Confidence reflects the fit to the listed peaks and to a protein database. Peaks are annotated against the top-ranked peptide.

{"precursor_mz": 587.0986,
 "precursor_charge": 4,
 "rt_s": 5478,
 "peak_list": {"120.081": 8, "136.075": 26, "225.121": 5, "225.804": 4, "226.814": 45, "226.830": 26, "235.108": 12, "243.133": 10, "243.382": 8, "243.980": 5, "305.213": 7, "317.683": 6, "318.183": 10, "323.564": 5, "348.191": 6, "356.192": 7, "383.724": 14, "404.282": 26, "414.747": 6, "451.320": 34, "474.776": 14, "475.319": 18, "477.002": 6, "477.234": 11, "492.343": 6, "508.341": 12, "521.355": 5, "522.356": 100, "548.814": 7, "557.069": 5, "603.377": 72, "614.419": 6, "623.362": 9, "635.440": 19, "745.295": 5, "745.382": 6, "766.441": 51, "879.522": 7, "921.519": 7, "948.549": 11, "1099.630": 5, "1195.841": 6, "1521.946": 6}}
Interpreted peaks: 451.32 is y(1) +K[TMTpro], 522.36 is y(2) +A, 635.44 is y(3) +I, 404.28 is b(1) +[TMTpro]-V, 475.32 is b(2) +A, 603.38 is b(3) +Q, 766.44 is b(4) +Y, 879.52 is b(5) +I, 948.55 is b(6)-H2O, 225.12 is internal LE-H2O, 235.11 is internal SF, 243.13 is internal LE, 348.19 is internal ISF, 356.19 is internal LNQ, 477.23 is internal SFLE, 120.08 is immonium F, 136.08 is immonium Y, 305.21 is tag ion
Suggested sequence: [TMTpro]-VAQYISFLELNQIAK[TMTpro] [99%]
Monoisotopic mass: 2344.3652 Da
Share of listed intensity explained: 65%
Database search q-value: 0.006
Neutral mass: 2344.365 Da

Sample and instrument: The digest was prepared with trypsin. The experiment used Orbitrap Fusion Lumos as its mass spectrometer.